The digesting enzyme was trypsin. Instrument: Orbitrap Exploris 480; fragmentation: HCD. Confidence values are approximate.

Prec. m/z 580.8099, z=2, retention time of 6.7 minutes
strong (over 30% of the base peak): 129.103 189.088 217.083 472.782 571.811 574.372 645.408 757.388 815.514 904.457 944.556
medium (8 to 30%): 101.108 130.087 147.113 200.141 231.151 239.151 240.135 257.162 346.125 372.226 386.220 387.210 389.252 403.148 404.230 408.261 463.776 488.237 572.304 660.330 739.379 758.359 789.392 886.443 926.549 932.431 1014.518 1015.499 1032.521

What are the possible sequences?
KQFPSGGSPQK
Chance of being right: 0.99

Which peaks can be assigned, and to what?
y1 at 147.113; y3 at 372.226; y7 at 660.330; y8 at 757.388; y9 at 904.457; y10 at 1032.521; b2 at 257.162; b3 at 404.230; b8 at 789.392; b9 at 886.443; y1-18 at 129.103; y1-17 at 130.087; y8-18 at 739.379; y10-17 at 1015.499; b2-18 at 239.151; b2-17 at 240.135; b3-18 at 386.220; a1 at 101.108